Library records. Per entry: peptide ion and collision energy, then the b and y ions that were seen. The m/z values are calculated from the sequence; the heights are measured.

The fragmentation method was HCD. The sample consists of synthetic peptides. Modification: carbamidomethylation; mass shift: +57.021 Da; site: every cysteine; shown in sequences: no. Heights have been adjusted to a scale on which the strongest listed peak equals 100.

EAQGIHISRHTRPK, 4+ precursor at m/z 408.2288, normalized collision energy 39
-----
| 497.799 | 100 | [y8++],
| 566.328 | 76 | [y9++],
| 377.888 | 74 | [y9+++],
| 441.257 | 62 | [y7++],
| 638.373 | 23 | [y5],
| 244.166 | 14 | [y2],
| 501.314 | 14 | [y4],
| 651.381 | 12 | [y11++],
| 319.690 | 8 | [y5++],
| 147.113 | 6 | [y1],
| 400.267 | 6 | [y3]
-----

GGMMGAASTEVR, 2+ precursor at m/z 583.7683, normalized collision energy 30
-----
| 790.405 | 100 | [y8],
| 662.347 | 43 | [y6],
| 246.091 | 42 | [b3],
| 591.310 | 30 | [y5],
| 733.384 | 22 | [y7],
| 921.446 | 21 | [y9],
| 274.187 | 10 | [y2],
| 504.278 | 8 | [y4],
| 461.227 | 7 | [y9++],
| 175.119 | 6 | [y1],
| 505.190 | 4 | [b6],
| 403.230 | 3 | [y3],
| 377.131 | 3 | [b4],
| 434.153 | 2 | [b5],
| 576.227 | 2 | [b7],
| 526.747 | 1 | [y10++],
| 1052.486 | 1 | [y10],
| 115.050 | 1 | [b2],
| 395.706 | 1 | [y8++],
| 367.196 | 1 | [y7++]
-----

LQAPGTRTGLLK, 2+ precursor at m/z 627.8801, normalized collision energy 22
-----
| 942.573 | 100 | [y9],
| 242.150 | 72 | [b2],
| 1013.610 | 64 | [y10],
| 507.309 | 63 | [y10++],
| 313.187 | 53 | [b3],
| 471.790 | 52 | [y9++],
| 571.338 | 26 | [y11++],
| 1108.647 | 25 | [b11],
| 147.113 | 23 | [y1],
| 995.563 | 13 | [b10],
| 260.197 | 9 | [y2],
| 845.520 | 7 | [y8],
| 554.827 | 7 | [b11++],
| 498.285 | 4 | [b10++]
-----

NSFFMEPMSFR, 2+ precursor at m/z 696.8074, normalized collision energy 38
-----
| 637.313 | 100 | [y5],
| 897.396 | 52 | [y7],
| 1044.464 | 47 | [y8],
| 349.151 | 38 | [b3],
| 766.355 | 26 | [y6],
| 202.082 | 21 | [b2],
| 175.119 | 16 | [y1],
| 1191.533 | 13 | [y9],
| 409.219 | 6 | [y3],
| 540.260 | 4 | [y4],
| 322.187 | 4 | [y2],
| 496.219 | 2 | [b4],
| 319.160 | 2 | [y5++],
| 1278.565 | 1 | [y10]
-----